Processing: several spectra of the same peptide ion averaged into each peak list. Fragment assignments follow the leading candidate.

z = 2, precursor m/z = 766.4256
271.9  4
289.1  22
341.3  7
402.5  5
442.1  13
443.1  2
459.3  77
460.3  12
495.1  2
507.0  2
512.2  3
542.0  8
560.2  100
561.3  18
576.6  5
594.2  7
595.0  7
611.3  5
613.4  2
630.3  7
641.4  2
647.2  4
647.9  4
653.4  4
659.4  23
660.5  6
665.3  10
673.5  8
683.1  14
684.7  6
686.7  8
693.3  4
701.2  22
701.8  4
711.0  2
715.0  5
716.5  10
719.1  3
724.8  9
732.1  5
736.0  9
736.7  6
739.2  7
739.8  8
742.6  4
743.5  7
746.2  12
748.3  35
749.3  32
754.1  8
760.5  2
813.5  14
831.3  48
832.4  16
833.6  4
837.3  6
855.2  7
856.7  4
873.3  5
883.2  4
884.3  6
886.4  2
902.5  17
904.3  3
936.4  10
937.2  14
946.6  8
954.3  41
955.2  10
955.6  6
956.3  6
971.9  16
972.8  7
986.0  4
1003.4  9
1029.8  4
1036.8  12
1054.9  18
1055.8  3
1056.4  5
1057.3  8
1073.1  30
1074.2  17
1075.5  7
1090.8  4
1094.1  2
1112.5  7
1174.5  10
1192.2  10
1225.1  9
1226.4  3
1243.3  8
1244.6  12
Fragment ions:
ion	m/z
y2 +NR	289.1
y4 +GI	459.3
y5 +T	560.2
y6 +V	659.4
y7 +T	760.5
y8 +A	831.3
y9 +A	902.5
y10 +T	1003.4
b4	341.3
b5 +T	442.1
b7 +ST	630.3
b8 +A	701.2
b10 +AT	873.3
y9-18	884.3
y12-17	1174.5
b11-18	954.3
b13-18	1112.5
b5 M+1	443.1
y4 M+1	460.3
y5 M+1	561.3
y6 M+1	660.5
y8 M+1	832.4
b11-18 M+1	955.2
Best candidate: GALVTSTAATVTGINR - confident
Intensity explained: 47% | Species: Escherichia coli

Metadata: Sample organism: Escherichia coli. The peptide ions were fragmented by CID. Fragment tolerance: 0.5 m/z.